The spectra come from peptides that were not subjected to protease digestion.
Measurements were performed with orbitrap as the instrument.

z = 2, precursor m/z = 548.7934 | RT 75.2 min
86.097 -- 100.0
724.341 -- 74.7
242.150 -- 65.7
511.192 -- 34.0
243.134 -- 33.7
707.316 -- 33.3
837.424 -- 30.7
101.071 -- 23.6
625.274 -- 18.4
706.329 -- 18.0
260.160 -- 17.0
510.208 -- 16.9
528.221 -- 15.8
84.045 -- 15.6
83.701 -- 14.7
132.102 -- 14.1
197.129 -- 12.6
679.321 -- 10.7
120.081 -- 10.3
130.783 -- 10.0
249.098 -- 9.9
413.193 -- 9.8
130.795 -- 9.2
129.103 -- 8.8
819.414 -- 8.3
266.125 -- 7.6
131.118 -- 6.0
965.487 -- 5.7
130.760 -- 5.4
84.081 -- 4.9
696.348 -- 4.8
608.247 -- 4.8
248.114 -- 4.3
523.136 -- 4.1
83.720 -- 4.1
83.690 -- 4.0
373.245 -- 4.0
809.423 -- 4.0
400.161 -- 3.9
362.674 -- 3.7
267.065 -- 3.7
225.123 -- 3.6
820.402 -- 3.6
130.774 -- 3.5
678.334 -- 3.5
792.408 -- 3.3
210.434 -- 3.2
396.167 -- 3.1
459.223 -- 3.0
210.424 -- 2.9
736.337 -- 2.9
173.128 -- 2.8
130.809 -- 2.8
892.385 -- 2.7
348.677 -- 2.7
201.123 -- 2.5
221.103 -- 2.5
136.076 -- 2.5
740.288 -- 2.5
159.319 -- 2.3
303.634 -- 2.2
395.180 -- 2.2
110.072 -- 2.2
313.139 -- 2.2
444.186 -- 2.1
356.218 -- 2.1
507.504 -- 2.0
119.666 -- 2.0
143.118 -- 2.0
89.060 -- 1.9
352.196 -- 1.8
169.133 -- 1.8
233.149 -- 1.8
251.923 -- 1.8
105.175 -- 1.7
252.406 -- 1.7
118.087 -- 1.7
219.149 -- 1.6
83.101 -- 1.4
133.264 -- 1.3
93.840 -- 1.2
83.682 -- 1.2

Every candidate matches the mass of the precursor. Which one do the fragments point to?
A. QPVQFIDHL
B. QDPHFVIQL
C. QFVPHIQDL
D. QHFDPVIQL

The peptide is QHFDPVIQL (D).

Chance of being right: 99%
Labelled peaks: {"132.10": "y1", "260.16": "y2", "373.25": "y3", "266.13": "b2", "413.19": "b3", "528.22": "b4", "625.27": "b5", "313.14": "b5 2+", "724.34": "b6", "362.67": "b6 2+", "837.42": "b7", "965.49": "b8", "242.15": "y2-H2O", "243.13": "y2-NH3", "356.22": "y3-NH3", "248.11": "b2-H2O", "249.10": "b2-NH3", "395.18": "b3-H2O", "396.17": "b3-NH3", "510.21": "b4-H2O", "511.19": "b4-NH3", "608.25": "b5-NH3", "706.33": "b6-H2O", "707.32": "b6-NH3", "819.41": "b7-H2O", "820.40": "b7-NH3", "101.07": "a1", "696.35": "a6", "169.13": "int(PV-CO)", "197.13": "int(PV)", "400.16": "int(HFD)", "459.22": "int(FDPV)", "84.05": "immonium Q-NH3", "86.10": "immonium L/I", "110.07": "immonium H", "120.08": "immonium F"}